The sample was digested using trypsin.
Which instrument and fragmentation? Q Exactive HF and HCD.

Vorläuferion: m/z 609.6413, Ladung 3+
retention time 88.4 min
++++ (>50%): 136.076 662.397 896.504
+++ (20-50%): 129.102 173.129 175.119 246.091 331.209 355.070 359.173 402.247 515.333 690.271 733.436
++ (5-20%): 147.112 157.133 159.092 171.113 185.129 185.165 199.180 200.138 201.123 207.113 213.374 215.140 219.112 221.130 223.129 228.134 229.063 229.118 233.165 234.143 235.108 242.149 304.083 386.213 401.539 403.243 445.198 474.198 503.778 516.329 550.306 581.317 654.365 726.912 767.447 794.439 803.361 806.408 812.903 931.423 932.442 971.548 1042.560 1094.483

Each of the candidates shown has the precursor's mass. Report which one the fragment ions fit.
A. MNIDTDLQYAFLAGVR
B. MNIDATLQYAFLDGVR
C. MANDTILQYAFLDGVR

Option A. Tally of matched b and y ions: 14 for A, 5 for B and 2 for C.

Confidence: high
What each peak is: imm Y 136.076; int LA-CO 157.133; y1 175.119; int LA 185.129; int NI-CO 200.138; int ID-CO 201.123; int YA-CO 207.113; int AF 219.112; int NI 228.134; b2-NH3 229.063; int ID 229.118; int YA 235.108; int LQ 242.149; b2 246.091; y3 331.209; b3 359.173; y4 402.247; b4 474.198; y5 515.333; y6 662.397; b6 690.271; y7 733.436; b7 803.361; y8 896.504; b8 931.423; b9 1094.483